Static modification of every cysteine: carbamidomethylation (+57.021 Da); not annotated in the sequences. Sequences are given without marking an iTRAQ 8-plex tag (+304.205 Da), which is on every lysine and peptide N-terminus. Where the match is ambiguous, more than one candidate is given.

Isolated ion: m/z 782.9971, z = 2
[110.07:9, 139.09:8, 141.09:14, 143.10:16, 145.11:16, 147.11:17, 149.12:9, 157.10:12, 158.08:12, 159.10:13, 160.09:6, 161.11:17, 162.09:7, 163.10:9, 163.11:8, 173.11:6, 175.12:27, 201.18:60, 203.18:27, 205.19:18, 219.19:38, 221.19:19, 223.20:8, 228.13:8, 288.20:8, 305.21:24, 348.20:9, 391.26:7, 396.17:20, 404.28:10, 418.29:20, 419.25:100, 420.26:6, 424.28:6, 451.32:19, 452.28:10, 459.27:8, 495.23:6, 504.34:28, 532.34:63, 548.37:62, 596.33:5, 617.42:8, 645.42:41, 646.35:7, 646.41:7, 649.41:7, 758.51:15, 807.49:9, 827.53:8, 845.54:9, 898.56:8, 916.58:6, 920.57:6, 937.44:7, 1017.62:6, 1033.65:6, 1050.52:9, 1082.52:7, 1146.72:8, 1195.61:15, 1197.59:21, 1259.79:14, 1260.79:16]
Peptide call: NIILSATPK - 99%
PTMs: only the fixed ones; Theoretical neutral mass: 1563.9810 Da; From protein: CCR4-Not complex component Not1 C-terminal domain-containing protein (PHATR_10354, B5Y5J2); Location: 432-440; Residues whose order the peaks leave open: none
Annotation: b1 419.25, b2 532.34, y2 548.37, b3 645.42, a2 504.34, tag ion 305.21, y1 451.32, b4 758.51, y6-NH3^2 452.28, y5 807.49, b5 845.54, y8 1146.72, b6-H2O 898.56, a3 617.42, b5-H2O 827.53, a1 391.26, y3 649.41, b7 1017.62, y7 1033.65, y6 920.57, b6 916.58

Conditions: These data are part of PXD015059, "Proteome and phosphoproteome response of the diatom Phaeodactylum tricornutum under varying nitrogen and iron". Species sampled: Phaeodactylum tricornutum. The digest was prepared with trypsin. Spectra from LTQ Orbitrap Velos.